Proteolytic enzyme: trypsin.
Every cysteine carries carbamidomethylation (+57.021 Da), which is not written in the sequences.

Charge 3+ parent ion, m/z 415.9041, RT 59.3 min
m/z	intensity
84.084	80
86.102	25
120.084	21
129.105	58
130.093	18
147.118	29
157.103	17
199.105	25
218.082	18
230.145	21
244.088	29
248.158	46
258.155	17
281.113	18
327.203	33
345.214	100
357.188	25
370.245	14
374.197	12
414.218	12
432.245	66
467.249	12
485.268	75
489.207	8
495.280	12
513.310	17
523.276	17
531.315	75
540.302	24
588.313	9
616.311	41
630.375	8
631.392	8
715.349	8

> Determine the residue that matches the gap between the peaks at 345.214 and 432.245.
A residue mass of 87.032, that of serine (S), matches the observed gap of 87.031.

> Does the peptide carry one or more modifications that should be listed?
No, nothing to report.

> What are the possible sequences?
KLGADMVVSPTK
ID confidence: 99%

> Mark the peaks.
y3 345.214, b5 485.268, y5 531.315, y4 432.245, y2 248.158, b6 616.311, y3-H2O 327.203, y5-H2O 513.310, b4 370.245, a6 588.313, y6 630.375

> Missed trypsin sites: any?
Missed cleavages: 1; C-terminal to K1.

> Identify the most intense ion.
It is y3 at m/z 345.214: the last 3 residues (PTK), charge 1+.

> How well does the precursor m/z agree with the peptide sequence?
Calculation gives m/z 415.9006, hence an error of +8.5 ppm.